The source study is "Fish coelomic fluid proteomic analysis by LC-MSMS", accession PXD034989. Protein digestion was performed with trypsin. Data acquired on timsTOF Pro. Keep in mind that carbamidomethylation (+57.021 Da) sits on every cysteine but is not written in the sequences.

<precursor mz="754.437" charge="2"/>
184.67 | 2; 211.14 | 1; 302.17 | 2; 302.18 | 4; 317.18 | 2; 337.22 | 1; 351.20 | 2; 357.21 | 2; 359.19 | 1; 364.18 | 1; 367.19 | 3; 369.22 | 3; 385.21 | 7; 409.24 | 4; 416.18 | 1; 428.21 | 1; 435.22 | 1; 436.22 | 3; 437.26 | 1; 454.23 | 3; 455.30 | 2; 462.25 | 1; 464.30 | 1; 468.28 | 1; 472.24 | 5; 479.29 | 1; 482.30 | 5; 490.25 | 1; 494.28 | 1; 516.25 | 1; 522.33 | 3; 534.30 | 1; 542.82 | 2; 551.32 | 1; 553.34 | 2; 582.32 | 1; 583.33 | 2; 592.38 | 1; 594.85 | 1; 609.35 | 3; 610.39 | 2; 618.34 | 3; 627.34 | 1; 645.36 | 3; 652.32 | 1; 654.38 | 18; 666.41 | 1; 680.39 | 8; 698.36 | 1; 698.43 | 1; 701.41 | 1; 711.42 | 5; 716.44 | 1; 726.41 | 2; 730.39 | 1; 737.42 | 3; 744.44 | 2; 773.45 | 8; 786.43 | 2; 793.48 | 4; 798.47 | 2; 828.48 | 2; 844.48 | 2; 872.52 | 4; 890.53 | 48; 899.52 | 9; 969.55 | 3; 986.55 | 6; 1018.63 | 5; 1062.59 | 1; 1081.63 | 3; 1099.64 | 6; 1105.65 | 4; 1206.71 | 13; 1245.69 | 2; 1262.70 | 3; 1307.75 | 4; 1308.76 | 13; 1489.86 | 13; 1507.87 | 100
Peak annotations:
409.24,y(3)+ +YVK
522.33,y(4)+ +I
609.35,y(5)+ +S
680.39,y(6)+ +A
793.48,y(7)+ +L
890.53,y(8)+ +P
1018.63,y(9)+ +K
1105.65,y(10)+ +S
553.34,y(10)++
1206.71,y(11)+ +T
1307.75,y(12)+ +T
654.38,y(12)++
302.17,b(3)+ +SLT
490.25,b(5)+ +TS
618.34,b(6)+ +K
828.48,b(8)+ +PL
899.52,b(9)+ +A
986.55,b(10)+ +S
1099.64,b(11)+ +I
1262.70,b(12)+ +Y
872.52,y(8)-H2O+
437.26,y(8)-NH3++
594.85,y(11)-H2O++
385.21,b(4)-H2O+
472.24,b(5)-H2O+
698.36,b(7)-NH3+
1081.63,b(11)-H2O+
1245.69,b(12)-NH3+
462.25,a(5)+
1507.87,p+
317.18,internal TSK
364.18,internal SIY
435.22,internal ASIY
482.30,internal PLASI
645.36,internal PLASIY
Candidate: SLTTSKPLASIYVK
Reliability: confident, 99%
Runners-up: none found
Mods: none
Molecular formula: C69H118N16O21
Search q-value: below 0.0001
Measured neutral mass: 1506.859 Da